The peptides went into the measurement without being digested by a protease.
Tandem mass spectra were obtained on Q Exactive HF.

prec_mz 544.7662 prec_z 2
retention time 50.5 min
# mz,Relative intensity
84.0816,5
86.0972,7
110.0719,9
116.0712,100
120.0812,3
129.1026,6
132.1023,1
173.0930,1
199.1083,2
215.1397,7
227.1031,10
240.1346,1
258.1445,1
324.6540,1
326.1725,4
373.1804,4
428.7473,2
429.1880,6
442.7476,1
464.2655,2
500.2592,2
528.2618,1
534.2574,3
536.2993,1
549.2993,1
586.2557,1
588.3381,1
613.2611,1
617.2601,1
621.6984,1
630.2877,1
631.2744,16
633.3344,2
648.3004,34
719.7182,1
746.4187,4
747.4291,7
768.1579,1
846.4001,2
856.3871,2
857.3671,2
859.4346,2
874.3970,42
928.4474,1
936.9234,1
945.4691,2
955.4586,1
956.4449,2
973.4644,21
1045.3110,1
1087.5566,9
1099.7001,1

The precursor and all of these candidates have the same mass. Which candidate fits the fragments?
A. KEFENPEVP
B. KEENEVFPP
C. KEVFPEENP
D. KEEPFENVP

A

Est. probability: 99%
Assigned peaks: 84.08 -> imm K-NH3, 116.07 -> y1, 120.08 -> imm F, 199.11 -> internal PE-CO, 215.14 -> y2, 227.10 -> internal PE, 240.13 -> b2-H2O, 258.14 -> b2, 324.65 -> b5 2+, 326.17 -> y3-H2O, 373.18 -> b6 2+, 429.19 -> b7-NH3 2+, 534.26 -> b4, 630.29 -> b5-H2O, 631.27 -> b5-NH3, 648.30 -> b5, 846.40 -> a7, 856.39 -> b7-H2O, 857.37 -> b7-NH3, 874.40 -> b7, 945.47 -> a8, 955.46 -> b8-H2O, 956.44 -> b8-NH3, 973.46 -> b8